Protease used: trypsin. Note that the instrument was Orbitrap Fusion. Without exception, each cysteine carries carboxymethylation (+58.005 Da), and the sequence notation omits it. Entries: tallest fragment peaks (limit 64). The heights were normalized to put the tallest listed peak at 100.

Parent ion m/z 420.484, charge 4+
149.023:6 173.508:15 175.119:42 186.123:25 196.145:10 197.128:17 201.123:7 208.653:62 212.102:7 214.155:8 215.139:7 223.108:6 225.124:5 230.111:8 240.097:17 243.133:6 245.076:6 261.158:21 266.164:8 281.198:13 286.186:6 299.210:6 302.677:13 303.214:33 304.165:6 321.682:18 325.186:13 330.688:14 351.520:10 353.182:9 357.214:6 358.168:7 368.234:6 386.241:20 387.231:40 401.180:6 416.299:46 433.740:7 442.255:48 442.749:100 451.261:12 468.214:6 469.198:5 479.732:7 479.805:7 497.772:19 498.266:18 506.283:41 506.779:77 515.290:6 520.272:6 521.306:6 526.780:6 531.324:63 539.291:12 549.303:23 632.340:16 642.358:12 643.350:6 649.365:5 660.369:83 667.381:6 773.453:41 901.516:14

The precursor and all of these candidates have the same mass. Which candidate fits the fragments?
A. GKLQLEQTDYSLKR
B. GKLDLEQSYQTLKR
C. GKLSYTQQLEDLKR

(C)
b and y ions matched: 6 for A, 6 for B and 17 for C.

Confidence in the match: near certain
Peak identities: 175.119 is y1; 186.123 is b2; 201.123 is LS internal; 208.653 is y3 2+; 215.139 is LE-CO internal; 225.124 is LE-H2O internal; 243.133 is LE internal; 245.076 is ED internal; 266.164 is y4 2+; 281.198 is b3-H2O; 286.186 is y2-NH3; 299.210 is b3; 303.214 is y2; 321.682 is y5-H2O 2+; 330.688 is y5 2+; 357.214 is DLK internal; 368.234 is b4-H2O; 386.241 is b4; 387.231 is y6 2+; 416.299 is y3; 442.255 is y7-H2O 2+; 442.749 is y7-NH3 2+; 451.261 is y7 2+; 506.283 is y8-H2O 2+; 506.779 is y8-NH3 2+; 515.290 is y8 2+; 521.306 is a5; 531.324 is y4; 549.303 is b5; 632.340 is b6-H2O; 642.358 is y5-H2O; 643.350 is y5-NH3; 660.369 is y5; 773.453 is y6; 901.516 is y7